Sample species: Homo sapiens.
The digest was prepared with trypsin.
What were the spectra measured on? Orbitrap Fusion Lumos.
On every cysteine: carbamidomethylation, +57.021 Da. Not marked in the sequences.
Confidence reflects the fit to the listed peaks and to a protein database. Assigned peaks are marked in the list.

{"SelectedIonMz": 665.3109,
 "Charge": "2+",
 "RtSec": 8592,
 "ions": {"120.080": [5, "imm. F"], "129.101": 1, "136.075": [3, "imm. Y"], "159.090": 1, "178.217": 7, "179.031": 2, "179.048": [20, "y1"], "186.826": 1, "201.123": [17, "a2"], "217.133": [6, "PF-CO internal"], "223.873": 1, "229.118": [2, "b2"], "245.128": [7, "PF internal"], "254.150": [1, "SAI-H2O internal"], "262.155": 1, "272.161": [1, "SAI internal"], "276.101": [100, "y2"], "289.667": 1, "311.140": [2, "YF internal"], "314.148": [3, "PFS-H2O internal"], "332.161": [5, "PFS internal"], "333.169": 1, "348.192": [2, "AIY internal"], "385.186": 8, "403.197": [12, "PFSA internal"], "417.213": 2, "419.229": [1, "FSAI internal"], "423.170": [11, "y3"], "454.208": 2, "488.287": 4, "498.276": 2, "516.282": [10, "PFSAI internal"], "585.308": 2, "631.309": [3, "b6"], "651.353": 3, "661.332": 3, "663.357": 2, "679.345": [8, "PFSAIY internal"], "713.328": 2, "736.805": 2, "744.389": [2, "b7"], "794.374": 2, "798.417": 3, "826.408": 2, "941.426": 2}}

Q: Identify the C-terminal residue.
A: Cysteine, symbol C.

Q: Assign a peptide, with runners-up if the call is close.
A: {"DIPFSAIYFPC": 0.99}